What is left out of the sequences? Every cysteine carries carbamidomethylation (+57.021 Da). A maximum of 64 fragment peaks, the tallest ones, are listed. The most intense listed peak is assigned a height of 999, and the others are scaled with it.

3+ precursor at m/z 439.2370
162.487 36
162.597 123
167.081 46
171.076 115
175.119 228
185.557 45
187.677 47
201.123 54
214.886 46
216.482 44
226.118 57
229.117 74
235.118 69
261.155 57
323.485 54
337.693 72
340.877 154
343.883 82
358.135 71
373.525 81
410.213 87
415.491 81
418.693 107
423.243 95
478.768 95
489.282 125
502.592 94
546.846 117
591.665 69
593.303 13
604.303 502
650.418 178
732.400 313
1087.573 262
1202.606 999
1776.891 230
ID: LDNQLKDQVSR
Confidence: firm, 99%
Other contenders: none
Modifications: none
Chemical formula: C54H94N18O20
Monoisotopic mass: 1314.6892 Da
Explained intensity: 58%
From protein: Dolichyl-diphosphooligosaccharide--protein glycosyltransferase subunit 1 (rpn1, A0A6P6MPP2)
Residues: 545-555
Ions assigned: y1+ (175.119), y4+ (489.282), y5+ (604.303), y6+ (732.400), y7++ (423.243), y9+ (1087.573), y10+ (1202.606), b2+ (229.117), y8-NH3++ (478.768), y10-NH3++ (593.303), a2+ (201.123), internal-DNQ (358.135)

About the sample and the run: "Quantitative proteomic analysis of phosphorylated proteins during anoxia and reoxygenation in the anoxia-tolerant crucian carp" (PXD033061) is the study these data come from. The sample is from Carassius carassius. Recorded for this sample: material: brain; extract: phosphopeptides (TiO2 enrichment). The peptides result from digestion with trypsin. MS used: Q Exactive.